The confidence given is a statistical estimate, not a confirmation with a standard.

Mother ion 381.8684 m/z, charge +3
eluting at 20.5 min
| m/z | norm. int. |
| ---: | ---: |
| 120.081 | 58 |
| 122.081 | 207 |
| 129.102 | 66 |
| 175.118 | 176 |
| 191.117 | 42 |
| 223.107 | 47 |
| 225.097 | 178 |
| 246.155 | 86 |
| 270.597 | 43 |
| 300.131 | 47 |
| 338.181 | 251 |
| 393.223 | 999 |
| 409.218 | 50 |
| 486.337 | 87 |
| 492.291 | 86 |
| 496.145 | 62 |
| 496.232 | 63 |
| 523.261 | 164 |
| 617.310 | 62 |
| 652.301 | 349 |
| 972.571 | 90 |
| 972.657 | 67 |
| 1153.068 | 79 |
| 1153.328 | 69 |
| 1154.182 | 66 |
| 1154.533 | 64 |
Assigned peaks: 120.081 [immonium F], 175.118 [y1+], 225.097 [b2+], 246.155 [y2+], 338.181 [b3+], 393.223 [y3+], 409.218 [b4+], 492.291 [y4+], 523.261 [b5+], 652.301 [b6+]
Hits: {"SHLANEVFAR": 0.99}
Matched intensity: 67% | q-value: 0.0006 | Precursor neutral mass: 1142.583 Da

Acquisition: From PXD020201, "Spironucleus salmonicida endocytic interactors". The sample comes from Spironucleus salmonicida. Recorded for this sample: extract: native anti-HA co-immunoprecipitation eluate. Proteins were digested with trypsin. Spectra from Orbitrap Fusion Lumos.